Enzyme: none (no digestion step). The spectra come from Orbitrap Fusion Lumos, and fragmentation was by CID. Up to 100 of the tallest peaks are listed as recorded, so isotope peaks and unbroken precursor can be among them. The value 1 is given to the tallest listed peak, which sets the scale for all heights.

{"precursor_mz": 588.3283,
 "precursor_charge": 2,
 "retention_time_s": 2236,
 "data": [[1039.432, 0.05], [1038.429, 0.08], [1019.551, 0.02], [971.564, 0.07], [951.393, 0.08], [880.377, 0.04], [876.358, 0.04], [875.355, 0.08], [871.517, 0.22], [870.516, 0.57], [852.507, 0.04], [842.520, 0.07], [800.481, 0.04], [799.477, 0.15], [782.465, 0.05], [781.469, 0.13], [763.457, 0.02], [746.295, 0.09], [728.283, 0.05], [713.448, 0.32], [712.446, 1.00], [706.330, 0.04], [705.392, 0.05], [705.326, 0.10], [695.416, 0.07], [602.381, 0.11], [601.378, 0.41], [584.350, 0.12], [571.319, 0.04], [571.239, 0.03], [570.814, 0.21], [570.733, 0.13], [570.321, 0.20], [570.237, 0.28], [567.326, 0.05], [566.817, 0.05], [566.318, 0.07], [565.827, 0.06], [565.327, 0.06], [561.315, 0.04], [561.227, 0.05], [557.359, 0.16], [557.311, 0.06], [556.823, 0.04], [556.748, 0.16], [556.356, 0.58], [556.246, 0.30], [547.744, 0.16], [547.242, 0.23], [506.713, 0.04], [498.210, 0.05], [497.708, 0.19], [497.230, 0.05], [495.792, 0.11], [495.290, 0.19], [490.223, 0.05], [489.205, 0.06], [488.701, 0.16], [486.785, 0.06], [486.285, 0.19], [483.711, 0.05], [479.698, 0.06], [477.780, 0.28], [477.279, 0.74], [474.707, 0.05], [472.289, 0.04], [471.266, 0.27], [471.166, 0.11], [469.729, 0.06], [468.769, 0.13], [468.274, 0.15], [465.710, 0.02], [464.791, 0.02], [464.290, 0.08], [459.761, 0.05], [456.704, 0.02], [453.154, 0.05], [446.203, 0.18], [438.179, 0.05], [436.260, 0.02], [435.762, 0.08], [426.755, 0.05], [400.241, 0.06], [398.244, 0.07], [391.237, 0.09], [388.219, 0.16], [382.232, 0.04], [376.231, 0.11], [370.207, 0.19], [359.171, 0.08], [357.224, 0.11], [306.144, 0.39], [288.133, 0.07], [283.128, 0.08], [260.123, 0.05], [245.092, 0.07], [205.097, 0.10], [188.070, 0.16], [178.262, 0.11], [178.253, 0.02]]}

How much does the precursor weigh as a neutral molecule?
Subtract 1.00728 from the m/z and multiply the result by 2: 1174.642 Da.

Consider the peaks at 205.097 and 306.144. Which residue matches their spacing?
The residue mass of threonine (T) is 101.048, which matches the gap of 101.047.

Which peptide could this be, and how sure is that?
RTVNLKSATW
ID confidence: 99%

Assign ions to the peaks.
205.097 (y1); 306.144 (y2); 705.392 (y6); 1019.551 (y9); 357.224 (b3); 471.266 (b4); 584.350 (b5); 712.446 (b6); 799.477 (b7); 400.241 (b7^2+); 870.516 (b8); 435.762 (b8^2+); 971.564 (b9); 486.285 (b9^2+); 288.133 (y2-H2O); 359.171 (y3-H2O); 446.203 (y4-H2O); 695.416 (b6-NH3); 781.469 (b7-H2O); 391.237 (b7-H2O^2+); 852.507 (b8-H2O); 426.755 (b8-H2O^2+); 477.279 (b9-H2O^2+); 556.356 (a5); 842.520 (a8); 260.123 (internal SAT); 388.219 (internal KSAT); 436.260 (b8^2+ isotope); 477.780 (b9-H2O^2+ isotope); 486.785 (b9^2+ isotope); 713.448 (b6 isotope); 800.481 (b7 isotope); 871.517 (b8 isotope)
Likely interfering peptide: HSMDM[Oxidation]KFTY, 2+, precursor 588.24. Ions: 283.128 (y2); 471.166 (b4); 705.326 (y5); 746.295 (b6); 951.393 (y7); 1038.429 (y8)